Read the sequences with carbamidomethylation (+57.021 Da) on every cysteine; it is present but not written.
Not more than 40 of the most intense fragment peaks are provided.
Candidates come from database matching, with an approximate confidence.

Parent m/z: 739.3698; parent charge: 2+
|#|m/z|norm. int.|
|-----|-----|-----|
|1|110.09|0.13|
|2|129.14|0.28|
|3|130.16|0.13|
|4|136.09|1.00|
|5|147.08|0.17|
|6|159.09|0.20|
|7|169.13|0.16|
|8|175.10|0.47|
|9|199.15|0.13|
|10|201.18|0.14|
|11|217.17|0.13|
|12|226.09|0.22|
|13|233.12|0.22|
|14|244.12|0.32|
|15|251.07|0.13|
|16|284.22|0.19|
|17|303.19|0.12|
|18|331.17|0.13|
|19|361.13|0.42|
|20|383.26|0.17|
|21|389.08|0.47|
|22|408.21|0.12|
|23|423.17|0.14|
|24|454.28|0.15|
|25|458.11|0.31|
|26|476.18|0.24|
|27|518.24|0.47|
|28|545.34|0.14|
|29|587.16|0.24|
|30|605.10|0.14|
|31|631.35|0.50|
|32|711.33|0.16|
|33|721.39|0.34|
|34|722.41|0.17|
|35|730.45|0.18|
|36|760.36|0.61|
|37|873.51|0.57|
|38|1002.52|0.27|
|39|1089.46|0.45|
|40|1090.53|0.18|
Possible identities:
- AN[Ammonia-loss]GYSELEISQKR	0.70
Assignments: 136.09: imm. Y; 169.13: b(2); 175.10: y(1); 226.09: b(3); 303.19: y(2); 361.13: a(4); 389.08: b(4); 458.11: b(5)-18; 476.18: b(5); 518.24: y(4); 545.34: y(9)(2+); 587.16: b(6)-18; 605.10: b(6); 631.35: y(5); 730.45: precursor-18(2+); 760.36: y(6); 873.51: y(7); 1002.52: y(8); 1089.46: y(9); 1090.53: y(9) 13C

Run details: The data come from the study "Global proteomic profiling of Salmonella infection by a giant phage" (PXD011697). Biological source: Salmonella phage SPN3US. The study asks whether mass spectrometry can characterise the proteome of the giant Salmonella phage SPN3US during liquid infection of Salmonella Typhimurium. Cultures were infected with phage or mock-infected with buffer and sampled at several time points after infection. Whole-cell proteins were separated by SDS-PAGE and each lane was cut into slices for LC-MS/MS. Protein digestion was performed with trypsin. Mass spectrometer used: Orbitrap Fusion Lumos. Fragment m/z values are accurate only to about 0.5.